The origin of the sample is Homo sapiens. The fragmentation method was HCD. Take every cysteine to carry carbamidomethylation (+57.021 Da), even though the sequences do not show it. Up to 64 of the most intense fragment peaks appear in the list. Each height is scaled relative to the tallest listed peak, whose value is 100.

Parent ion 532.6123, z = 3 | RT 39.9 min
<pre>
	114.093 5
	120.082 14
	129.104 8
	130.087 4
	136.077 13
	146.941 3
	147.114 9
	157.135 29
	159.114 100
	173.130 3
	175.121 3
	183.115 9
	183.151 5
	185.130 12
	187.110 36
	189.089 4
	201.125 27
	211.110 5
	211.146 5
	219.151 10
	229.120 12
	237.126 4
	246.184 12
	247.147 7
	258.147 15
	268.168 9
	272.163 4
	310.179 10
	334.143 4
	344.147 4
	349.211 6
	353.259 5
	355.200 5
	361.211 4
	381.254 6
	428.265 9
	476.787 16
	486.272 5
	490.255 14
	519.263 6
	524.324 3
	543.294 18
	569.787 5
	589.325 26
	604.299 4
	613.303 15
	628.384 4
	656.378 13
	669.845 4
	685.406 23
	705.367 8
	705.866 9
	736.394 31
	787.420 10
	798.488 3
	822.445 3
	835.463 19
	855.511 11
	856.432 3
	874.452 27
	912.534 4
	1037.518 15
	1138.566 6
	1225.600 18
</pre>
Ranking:
  SVAISTYSMLGHTTK | 99%
Modifications: none | Chemical formula: C69H114N18O23S | Protein: General transcription and DNA repair factor IIH helicase/translocase subunit XPB (ERCC3, P19447) | Neutral mass: 1594.815 Da | Stretches of unproven order: S1-V2
Annotated peaks: 147.114 y1, 349.211 y3, 486.272 y4, 543.294 y5, 656.378 y6, 787.420 y7, 874.452 y8, 1037.518 y9, 519.263 y9++, 1138.566 y10, 569.787 y10++, 1225.600 y11, 613.303 y11++, 669.845 y12++, 705.367 y13++, 187.110 b2, 258.147 b3, 129.104 y1-H2O, 130.087 y1-NH3, 604.299 y11-H2O++, 159.114 a2, 157.135 AI-CO internal, 173.130 IS-CO internal, 183.115 IS-H2O internal, 185.130 AI internal, 189.089 ST internal, 201.125 IS internal, 272.163 AIS internal, 136.077 imm Y, 705.866 y13++ M+1